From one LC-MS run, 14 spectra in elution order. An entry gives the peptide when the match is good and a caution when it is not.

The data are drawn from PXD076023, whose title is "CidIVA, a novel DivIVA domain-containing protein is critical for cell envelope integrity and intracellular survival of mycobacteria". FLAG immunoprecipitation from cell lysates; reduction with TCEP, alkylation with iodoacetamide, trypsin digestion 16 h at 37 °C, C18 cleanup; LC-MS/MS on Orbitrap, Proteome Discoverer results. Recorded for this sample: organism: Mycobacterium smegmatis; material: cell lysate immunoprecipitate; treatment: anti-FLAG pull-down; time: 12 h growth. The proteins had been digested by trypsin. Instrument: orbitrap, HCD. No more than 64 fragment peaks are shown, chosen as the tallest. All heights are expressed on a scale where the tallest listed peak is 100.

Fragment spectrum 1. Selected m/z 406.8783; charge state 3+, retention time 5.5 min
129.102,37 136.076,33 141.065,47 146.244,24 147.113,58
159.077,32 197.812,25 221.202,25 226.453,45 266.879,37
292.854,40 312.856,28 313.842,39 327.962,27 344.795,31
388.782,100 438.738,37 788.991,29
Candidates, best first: no peptide assigned

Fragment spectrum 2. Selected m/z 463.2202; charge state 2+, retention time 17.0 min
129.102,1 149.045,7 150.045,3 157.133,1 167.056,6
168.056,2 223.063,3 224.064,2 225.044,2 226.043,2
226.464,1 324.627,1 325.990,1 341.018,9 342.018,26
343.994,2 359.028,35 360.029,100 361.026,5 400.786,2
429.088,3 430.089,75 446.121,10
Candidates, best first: no reliable match

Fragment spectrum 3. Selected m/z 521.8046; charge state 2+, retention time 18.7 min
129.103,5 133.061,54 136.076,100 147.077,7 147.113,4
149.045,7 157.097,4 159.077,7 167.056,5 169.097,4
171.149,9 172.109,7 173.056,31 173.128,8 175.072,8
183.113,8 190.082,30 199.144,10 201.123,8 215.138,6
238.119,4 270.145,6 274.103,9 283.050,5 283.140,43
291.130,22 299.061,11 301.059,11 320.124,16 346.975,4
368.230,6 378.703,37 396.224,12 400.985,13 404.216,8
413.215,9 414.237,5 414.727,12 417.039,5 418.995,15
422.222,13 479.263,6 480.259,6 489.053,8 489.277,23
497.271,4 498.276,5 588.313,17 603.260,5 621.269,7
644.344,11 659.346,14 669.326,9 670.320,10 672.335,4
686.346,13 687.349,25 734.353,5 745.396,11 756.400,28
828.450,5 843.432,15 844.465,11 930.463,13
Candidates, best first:
1. VVVTGAGGGLGR [0.30]
2. VVVTGAGGGIGR [0.30]
Assigned peaks, assuming the first: 644.344 (y8); 745.396 (y9); 844.465 (y10); 199.144 (b2); 171.149 (a2)

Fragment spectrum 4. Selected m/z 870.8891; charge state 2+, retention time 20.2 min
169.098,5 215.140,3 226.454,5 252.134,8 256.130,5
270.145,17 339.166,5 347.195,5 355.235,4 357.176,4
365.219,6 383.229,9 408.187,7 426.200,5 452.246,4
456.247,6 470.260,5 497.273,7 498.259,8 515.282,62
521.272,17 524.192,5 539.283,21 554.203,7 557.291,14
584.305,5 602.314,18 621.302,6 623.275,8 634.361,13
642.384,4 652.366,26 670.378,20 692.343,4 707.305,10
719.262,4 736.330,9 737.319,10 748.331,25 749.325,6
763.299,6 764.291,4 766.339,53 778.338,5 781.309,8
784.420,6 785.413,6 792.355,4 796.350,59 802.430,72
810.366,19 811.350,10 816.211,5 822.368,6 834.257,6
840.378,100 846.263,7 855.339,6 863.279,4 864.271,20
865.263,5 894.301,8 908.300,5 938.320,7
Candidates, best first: not identified

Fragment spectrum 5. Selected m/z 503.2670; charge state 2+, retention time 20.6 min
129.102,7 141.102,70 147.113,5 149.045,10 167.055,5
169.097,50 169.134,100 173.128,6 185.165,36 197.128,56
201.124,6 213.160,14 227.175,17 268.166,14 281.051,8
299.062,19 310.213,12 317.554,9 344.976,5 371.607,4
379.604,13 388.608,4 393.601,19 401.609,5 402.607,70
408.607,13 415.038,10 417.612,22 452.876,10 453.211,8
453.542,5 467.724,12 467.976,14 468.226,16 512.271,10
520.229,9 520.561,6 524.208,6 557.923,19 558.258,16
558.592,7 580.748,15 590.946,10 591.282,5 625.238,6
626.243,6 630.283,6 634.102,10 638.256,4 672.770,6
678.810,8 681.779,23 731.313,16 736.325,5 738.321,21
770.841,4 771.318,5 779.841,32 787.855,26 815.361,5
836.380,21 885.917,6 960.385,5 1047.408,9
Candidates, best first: no reliable match

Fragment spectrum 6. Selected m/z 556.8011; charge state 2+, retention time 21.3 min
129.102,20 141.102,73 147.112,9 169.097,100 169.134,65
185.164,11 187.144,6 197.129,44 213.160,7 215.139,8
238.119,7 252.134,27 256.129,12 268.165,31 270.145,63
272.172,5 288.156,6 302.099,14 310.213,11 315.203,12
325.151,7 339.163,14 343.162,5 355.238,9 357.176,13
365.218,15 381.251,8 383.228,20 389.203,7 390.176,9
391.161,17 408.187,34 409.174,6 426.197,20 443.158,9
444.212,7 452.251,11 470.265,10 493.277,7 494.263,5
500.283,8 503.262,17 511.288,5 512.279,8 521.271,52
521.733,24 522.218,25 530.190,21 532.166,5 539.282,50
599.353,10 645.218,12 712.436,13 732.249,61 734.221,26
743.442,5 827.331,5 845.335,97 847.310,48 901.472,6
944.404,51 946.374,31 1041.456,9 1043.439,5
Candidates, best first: no reliable match

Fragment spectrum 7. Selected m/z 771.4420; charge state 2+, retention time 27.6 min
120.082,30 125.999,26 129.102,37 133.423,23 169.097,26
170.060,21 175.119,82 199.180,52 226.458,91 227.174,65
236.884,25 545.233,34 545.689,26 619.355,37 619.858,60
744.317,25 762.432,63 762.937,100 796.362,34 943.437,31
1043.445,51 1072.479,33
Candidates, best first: unidentified

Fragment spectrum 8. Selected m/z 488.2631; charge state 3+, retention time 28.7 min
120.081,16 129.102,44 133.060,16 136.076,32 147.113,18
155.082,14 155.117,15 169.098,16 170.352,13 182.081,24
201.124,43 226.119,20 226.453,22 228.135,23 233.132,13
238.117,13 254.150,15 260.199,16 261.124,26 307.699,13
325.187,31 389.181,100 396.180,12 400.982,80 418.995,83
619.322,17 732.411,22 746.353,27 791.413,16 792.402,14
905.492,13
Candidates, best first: no peptide assigned

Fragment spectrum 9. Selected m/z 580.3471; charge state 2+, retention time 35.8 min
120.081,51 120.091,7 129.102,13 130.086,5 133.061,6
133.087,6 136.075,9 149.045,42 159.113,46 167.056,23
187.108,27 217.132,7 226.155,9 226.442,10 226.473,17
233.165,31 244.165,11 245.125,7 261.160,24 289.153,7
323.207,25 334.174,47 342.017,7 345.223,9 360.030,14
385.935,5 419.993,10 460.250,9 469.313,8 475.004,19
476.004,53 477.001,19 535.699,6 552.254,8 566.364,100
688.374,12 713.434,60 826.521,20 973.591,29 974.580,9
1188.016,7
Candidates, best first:
1. SVFLATVK[Acetyl]PR [0.25]
Assigned peaks: 713.434 (y6); 826.521 (y7); 973.591 (y8); 187.108 (b2); 334.174 (b3); 159.113 (a2); 120.081 (F immonium)

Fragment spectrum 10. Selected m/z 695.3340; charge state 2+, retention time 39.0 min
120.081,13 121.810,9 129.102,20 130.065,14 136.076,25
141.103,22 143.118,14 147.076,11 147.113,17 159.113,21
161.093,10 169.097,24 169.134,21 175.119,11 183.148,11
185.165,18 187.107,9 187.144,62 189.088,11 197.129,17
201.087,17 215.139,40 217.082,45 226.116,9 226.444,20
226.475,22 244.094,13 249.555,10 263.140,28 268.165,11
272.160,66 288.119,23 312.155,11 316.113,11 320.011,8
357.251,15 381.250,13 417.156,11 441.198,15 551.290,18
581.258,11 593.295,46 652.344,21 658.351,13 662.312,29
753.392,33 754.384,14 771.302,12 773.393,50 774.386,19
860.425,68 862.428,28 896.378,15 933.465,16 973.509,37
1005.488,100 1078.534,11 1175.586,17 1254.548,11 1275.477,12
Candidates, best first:
1. TDAELSPTDWVR [0.90]
Chemical formula: C60H92N16O22
Calculated mass: 1388.6572 Da
Backbone bonds with an ion: 6 of 11
Order taken from the database: T1-D2, P7-V11
Assigned peaks: 175.119 (y1); 773.393 (y6); 860.425 (y7); 973.509 (y8); 217.082 (b2); 288.119 (b3); 189.088 (a2)

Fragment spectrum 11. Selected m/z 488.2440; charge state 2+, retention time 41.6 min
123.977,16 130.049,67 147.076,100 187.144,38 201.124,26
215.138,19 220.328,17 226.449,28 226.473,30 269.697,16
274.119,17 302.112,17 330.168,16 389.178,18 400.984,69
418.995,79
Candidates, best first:
1. TLDWVDVQ [0.55]
Assigned peaks: 147.076 (y1); 215.138 (b2); 330.168 (b3); 130.049 (y1-NH3); 187.144 (a2); 274.119 (int DW-CO); 302.112 (int DW)

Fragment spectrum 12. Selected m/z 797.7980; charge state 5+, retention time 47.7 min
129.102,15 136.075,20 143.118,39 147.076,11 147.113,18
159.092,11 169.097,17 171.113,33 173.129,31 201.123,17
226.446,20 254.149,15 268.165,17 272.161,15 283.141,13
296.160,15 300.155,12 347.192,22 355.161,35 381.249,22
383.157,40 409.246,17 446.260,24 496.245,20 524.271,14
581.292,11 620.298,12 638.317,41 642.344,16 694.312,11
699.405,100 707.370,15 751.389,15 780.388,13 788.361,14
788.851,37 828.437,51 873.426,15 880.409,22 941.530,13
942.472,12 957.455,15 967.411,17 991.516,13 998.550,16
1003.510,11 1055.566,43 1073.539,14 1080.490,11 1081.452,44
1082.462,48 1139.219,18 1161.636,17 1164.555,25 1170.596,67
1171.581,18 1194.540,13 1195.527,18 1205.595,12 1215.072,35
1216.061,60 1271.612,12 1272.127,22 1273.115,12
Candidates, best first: not identified

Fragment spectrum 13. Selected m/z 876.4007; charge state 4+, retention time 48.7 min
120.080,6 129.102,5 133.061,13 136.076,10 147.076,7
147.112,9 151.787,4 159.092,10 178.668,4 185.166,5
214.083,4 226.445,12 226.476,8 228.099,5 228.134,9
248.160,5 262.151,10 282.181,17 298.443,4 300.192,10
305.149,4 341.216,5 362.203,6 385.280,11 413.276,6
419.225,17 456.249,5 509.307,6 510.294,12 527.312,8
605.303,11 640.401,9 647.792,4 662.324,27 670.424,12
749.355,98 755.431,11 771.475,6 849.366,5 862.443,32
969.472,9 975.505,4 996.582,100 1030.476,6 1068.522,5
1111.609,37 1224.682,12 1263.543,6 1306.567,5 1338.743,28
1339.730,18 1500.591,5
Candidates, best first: no reliable match
A peptide near this m/z would explain some peaks: VSLINLDPQTPVVISR [z=2] - 262.151 (y2); 300.192 (b3); 413.276 (b4); 640.401 (b6); 670.424 (y6); 755.431 (b7); 771.475 (y7); 996.582 (y9); 1111.609 (y10); 1338.743 (y12)

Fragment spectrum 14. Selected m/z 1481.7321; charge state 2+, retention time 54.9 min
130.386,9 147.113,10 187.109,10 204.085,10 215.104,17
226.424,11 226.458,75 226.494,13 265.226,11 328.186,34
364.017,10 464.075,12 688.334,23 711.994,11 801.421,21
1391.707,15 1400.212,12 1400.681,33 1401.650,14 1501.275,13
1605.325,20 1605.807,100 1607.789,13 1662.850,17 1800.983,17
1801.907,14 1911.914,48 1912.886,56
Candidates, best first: no peptide assigned